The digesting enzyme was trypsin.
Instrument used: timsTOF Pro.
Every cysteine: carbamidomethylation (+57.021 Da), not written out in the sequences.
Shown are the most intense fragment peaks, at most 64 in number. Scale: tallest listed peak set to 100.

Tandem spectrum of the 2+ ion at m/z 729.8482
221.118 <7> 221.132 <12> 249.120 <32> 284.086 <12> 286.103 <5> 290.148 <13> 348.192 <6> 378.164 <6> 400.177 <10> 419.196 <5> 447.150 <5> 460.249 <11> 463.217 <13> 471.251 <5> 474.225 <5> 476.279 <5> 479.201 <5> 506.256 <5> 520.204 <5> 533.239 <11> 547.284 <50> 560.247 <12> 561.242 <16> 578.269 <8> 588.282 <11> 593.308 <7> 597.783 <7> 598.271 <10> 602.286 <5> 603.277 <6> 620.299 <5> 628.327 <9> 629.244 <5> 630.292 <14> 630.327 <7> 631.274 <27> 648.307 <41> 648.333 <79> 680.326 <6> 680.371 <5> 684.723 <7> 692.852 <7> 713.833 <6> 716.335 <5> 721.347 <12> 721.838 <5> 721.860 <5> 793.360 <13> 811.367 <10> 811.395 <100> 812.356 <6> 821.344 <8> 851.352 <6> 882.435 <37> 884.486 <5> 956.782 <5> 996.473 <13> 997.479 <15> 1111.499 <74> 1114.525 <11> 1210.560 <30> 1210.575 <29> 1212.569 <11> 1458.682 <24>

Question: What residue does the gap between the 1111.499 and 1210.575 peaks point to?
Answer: The gap is 99.076, which matches valine (V), residue mass 99.068.

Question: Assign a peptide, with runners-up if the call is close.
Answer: TFVDNAYTSGIDR 99%

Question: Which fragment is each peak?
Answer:
290.148  y2 +DR
460.249  y4 +GI
547.284  y5 +S
648.333  y6 +T
811.395  y7 +Y
882.435  y8 +A
996.473  y9 +N
1111.499  y10 +D
1210.575  y11 +V
249.120  b2 +TF
348.192  b3 +V
463.217  b4 +D
648.307  b6 +NA
811.367  b7 +Y
630.327  y6-H2O
630.292  b6-H2O
631.274  b6-NH3
793.360  b7-H2O
221.132  a2
721.347  p-NH3 2+
1458.682  p
997.479  y9 iso1